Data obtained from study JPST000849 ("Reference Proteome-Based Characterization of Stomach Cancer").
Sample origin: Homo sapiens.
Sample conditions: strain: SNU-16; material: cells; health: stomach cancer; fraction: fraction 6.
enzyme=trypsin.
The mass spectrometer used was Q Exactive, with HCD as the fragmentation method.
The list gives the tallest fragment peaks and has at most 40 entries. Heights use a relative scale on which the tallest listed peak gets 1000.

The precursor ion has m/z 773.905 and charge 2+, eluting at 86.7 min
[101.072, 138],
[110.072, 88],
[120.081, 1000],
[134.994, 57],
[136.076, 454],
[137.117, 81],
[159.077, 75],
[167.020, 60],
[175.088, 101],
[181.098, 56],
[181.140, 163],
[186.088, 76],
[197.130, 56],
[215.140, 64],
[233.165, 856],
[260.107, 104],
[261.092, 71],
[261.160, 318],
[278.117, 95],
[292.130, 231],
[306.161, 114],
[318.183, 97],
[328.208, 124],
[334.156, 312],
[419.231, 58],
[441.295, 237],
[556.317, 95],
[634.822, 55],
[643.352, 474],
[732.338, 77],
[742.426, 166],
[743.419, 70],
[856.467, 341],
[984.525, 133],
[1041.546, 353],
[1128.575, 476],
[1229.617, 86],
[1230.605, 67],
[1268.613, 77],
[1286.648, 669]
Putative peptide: FLGTSGQNVSDIFR[+6.0201], probability 99%
PTMs: a heavy SILAC label on R14; Elemental formula: C62[13C]6H105N19O22; Theoretical neutral mass: 1545.7883 Da; Share of listed intensity explained: 73%; Bond coverage: 12 of 13; Organism: Homo sapiens; Neutral mass: 1545.795 Da
Annotated peaks:
181.14  y1
328.21  y2
441.30  y3
556.32  y4
643.35  y5
742.43  y6
856.47  y7
984.53  y8
1041.55  y9
1128.58  y10
1229.62  y11
1286.65  y12
261.16  b2
318.18  b3
419.23  b4
634.82  y12-H2O^2+
233.17  a2
159.08  int. GT
186.09  int. GQ
101.07  imm. Q
120.08  imm. F